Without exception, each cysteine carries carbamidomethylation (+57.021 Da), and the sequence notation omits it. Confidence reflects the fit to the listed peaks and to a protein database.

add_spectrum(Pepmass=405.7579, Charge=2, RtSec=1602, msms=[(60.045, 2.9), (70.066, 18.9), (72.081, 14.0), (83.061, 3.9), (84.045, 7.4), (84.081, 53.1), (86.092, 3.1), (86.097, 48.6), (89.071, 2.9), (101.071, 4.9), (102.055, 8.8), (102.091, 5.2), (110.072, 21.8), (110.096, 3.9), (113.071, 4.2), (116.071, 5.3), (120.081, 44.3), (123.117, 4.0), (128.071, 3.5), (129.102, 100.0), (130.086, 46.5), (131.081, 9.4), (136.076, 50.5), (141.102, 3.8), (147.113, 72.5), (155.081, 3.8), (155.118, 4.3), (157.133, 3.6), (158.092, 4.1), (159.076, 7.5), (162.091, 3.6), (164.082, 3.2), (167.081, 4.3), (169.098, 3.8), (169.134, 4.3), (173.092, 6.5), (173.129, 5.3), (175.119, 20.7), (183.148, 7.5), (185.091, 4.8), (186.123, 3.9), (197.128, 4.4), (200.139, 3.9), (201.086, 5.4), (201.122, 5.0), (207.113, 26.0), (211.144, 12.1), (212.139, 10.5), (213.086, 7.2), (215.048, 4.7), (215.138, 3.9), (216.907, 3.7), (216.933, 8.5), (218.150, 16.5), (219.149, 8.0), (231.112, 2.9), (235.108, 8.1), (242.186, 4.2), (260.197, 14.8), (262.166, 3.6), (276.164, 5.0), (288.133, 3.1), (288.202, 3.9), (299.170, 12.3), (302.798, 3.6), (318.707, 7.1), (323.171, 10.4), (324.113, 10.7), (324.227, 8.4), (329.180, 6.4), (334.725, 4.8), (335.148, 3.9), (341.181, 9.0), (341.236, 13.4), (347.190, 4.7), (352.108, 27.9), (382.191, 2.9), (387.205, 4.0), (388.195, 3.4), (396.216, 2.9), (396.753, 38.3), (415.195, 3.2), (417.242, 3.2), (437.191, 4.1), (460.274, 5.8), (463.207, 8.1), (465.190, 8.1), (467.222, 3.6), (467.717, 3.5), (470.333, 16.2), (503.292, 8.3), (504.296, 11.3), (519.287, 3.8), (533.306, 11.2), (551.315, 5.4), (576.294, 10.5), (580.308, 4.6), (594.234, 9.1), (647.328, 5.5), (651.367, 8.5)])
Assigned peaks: none
Possible sequences: no confident match

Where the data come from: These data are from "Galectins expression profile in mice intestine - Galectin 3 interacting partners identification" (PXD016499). The sample derives from Mus musculus. Sample details: strain: C57BL/6; material: jejunum enterocytes. Cleaved with trypsin. The data were collected using HCD fragmentation.